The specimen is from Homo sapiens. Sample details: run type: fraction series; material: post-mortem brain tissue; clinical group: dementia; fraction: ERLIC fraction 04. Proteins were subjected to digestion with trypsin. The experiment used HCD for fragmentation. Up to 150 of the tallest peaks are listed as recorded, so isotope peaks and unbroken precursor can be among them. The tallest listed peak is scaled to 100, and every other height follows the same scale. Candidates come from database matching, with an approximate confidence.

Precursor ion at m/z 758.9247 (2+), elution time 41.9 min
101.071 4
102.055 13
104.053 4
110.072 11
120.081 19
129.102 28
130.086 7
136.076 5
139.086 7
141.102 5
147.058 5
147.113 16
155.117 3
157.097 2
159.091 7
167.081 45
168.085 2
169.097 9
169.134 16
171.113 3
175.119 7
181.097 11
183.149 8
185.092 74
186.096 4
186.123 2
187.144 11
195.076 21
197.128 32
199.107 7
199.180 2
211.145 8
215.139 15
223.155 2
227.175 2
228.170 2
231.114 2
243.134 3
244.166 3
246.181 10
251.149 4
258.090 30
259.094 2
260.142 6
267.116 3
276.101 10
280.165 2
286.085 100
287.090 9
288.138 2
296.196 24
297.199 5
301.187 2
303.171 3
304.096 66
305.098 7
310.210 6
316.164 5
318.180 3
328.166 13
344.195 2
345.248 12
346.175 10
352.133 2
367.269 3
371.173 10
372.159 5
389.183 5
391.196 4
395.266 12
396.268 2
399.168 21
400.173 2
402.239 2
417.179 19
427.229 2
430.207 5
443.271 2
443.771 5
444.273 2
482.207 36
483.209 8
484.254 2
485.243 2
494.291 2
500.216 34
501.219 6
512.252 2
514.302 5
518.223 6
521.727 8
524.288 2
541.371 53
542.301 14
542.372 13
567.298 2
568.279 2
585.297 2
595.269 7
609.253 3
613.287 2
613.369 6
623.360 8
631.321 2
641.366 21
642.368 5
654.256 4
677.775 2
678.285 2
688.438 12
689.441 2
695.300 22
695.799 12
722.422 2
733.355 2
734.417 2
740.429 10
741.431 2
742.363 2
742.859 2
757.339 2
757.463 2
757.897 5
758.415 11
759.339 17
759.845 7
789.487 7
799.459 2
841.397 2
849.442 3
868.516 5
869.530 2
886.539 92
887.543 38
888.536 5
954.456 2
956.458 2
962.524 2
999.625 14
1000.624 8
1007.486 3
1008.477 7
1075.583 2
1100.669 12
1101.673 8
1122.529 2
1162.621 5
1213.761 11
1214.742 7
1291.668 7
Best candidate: (carb)-EMLTLPTFPVVVK
Confidence in the match: high
Modifications: carbamylation on the N-terminus
Chemical formula: C71H117N15O19S
Theoretical neutral mass: 1515.8371 Da
Precursor error: -1.5 ppm
Intensity explained: 59%
Protein: Synapsin-2 (SYN2, Q92777)
Location: 257-269
Observed mass: 1515.835 Da
Peak annotations: 147.113 -> y1+, 246.181 -> y2+, 345.248 -> y3+, 541.371 -> y5+, 688.438 -> y6+, 789.487 -> y7+, 886.539 -> y8+, 443.771 -> y8++, 999.625 -> y9+, 1100.669 -> y10+, 1213.761 -> y11+, 304.096 -> b2+, 417.179 -> b3+, 518.223 -> b4+, 129.102 -> y1-H2O+, 130.086 -> y1-NH3+, 228.170 -> y2-H2O+, 286.085 -> b2-H2O+, 399.168 -> b3-H2O+, 500.216 -> b4-H2O+, 276.101 -> a2+, 389.183 -> a3+, 169.134 -> internal PV-CO, 171.113 -> internal PT-CO, 181.097 -> internal PT-H2O, 183.149 -> internal LP-CO, 187.144 -> internal LT-CO, 197.128 -> internal PV, 199.107 -> internal PT, 211.145 -> internal LP, 215.139 -> internal LT, 296.196 -> internal PVV, 328.166 -> internal PTF-H2O, 344.195 -> internal FPV, 346.175 -> internal PTF, 395.266 -> internal PVVV, 641.366 -> internal PTFPVV, 102.055 -> imm. E, 104.053 -> imm. M, 120.081 -> imm. F, 287.090 -> b2-H2O+ 13C, 297.199 -> internal PVV 13C, 305.098 -> b2+ 13C, 396.268 -> internal PVVV 13C, 400.173 -> b3-H2O+ 13C, 444.273 -> y8++ 13C, 501.219 -> b4-H2O+ 13C, 542.372 -> y5+ 13C, 642.368 -> internal PTFPVV 13C, 689.441 -> y6+ 13C, 887.543 -> y8+ 13C, 1000.624 -> y9+ 13C, 1101.673 -> y10+ 13C